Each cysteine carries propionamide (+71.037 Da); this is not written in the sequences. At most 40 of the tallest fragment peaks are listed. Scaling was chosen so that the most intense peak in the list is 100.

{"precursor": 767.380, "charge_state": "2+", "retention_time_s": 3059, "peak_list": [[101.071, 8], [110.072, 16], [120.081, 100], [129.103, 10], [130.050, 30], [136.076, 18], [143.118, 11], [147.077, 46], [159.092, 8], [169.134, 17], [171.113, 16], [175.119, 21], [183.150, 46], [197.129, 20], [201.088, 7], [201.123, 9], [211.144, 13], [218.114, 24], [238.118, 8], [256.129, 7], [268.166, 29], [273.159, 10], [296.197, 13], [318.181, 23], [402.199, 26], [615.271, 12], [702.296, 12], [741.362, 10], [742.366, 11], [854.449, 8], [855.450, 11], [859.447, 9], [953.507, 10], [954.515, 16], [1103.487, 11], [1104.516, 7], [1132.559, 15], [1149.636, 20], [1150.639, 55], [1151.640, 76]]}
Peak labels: imm(Q) (101.071) | imm(H) (110.072) | imm(F) (120.081) | y1-NH3+ (130.050) | a2+ (143.118) | y1+ (147.077) | imm(W) (159.092) | b2+ (171.113) | y2-NH3+ (201.088) | LS internal (201.123) | y2+ (218.114) | PSA-H2O internal (238.118) | PSA internal (256.129) | b3+ (318.181) | y4+ (402.199) | b8+ (859.447) | y10+ (1103.487) | b10+ (1132.559)
Interpretation: IGFLSFGHWSPSAQ (firm)
Chemical formula: C73H100N18O19
Share of listed intensity explained: 46%
Bonds covered: 7 of 13
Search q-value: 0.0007
Neutral mass: 1532.745 Da

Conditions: Protease for the digest: trypsin. Instrument of acquisition: Q Exactive.